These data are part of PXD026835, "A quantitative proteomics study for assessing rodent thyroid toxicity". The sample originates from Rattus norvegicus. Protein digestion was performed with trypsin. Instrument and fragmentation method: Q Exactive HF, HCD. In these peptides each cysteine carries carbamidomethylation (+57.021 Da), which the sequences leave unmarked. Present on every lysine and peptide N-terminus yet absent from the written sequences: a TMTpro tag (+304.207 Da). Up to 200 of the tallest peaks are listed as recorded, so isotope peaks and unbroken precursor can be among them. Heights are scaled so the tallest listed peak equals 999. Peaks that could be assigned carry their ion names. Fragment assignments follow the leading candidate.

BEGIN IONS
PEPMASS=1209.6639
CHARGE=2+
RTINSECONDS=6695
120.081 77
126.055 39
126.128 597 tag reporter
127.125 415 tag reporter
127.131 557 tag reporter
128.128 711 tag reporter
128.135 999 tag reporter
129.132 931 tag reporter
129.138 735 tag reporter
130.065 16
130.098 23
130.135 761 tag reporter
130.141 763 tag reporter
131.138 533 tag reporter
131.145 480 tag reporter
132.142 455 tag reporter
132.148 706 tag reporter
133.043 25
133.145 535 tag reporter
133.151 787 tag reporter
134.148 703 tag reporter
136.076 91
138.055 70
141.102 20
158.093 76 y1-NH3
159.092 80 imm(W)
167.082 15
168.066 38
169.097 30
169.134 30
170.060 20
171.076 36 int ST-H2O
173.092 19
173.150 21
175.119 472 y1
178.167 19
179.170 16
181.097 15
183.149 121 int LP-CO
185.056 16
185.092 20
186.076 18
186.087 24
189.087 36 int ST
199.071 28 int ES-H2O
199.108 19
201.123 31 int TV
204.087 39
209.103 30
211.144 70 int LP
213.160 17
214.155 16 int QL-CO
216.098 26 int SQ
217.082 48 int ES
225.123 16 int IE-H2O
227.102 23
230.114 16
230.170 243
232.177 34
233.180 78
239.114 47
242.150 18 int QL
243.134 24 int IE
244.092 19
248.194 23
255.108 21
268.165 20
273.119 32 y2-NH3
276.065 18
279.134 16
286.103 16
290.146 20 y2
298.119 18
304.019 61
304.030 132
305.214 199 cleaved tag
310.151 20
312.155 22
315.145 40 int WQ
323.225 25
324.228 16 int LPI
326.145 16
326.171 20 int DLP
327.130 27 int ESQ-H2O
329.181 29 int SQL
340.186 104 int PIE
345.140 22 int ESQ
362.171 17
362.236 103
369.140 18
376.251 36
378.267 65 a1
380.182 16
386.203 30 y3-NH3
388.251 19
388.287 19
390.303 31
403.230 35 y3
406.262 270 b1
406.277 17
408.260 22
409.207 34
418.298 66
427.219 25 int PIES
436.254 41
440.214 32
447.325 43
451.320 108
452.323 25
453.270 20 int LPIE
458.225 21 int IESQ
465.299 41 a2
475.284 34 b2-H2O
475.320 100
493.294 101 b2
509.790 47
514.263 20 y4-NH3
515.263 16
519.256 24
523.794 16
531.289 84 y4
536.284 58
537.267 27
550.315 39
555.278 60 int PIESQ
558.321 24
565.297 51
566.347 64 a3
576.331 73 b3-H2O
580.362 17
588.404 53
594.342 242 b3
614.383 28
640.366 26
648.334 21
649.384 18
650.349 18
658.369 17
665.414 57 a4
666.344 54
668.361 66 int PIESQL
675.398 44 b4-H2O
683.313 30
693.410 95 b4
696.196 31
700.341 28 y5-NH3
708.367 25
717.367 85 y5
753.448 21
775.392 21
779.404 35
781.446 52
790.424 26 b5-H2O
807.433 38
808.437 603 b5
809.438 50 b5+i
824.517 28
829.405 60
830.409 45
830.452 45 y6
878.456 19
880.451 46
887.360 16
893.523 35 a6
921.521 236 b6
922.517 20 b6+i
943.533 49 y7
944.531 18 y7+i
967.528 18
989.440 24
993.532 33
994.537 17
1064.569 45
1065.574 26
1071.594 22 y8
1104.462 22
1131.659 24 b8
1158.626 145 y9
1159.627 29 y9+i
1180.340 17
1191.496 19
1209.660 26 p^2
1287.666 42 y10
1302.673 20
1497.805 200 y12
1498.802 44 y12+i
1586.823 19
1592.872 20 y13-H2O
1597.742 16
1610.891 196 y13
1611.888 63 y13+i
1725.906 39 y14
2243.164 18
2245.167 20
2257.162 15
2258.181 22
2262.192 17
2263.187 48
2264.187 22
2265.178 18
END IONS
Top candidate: TSTVDLPIESQLLWQLDR (confidence 0.99)
Elemental formula: C102[13C]7H177N25[15N]2O34 | Theoretical neutral mass: 2417.3127 Da | Precursor mass error: +0.2 ppm | Matched intensity: 80% | Source protein: Heat shock 70 kDa protein 4 (Hspa4, O88600) | Position in protein: 574-591 | Protein's organism: Rattus norvegicus | Precursor neutral mass: 2417.313 Da | Residues whose order the peaks leave open: P7-I8